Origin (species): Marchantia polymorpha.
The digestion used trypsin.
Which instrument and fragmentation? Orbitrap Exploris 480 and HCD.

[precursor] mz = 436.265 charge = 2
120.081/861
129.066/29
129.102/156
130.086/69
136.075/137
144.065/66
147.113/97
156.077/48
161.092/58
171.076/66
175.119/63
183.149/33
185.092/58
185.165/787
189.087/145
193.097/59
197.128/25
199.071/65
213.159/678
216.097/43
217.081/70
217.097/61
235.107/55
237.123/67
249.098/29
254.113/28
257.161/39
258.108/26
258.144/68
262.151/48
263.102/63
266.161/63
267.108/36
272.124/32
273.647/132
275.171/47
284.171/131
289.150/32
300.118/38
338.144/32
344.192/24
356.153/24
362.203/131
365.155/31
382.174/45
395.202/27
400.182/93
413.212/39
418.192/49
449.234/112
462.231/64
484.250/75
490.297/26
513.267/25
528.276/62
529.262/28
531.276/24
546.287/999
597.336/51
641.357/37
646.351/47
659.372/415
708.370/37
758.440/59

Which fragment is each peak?
  147.113 y1
  275.171 y2
  362.203 y3
  449.234 y4
  546.287 y5
  273.647 y5(2+)
  659.372 y6
  758.440 y7
  213.159 b2
  129.102 y1-H2O
  130.086 y1-NH3
  257.161 y2-H2O
  258.144 y2-NH3
  344.192 y3-H2O
  528.276 y5-H2O
  529.262 y5-NH3
  641.357 y6-H2O
  185.165 a2
  185.092 int PS
  216.097 int SQ
  254.113 int PSS-H2O
  272.124 int PSS
  400.182 int PSSQ

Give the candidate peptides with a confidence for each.
IVIPSSQK, very strong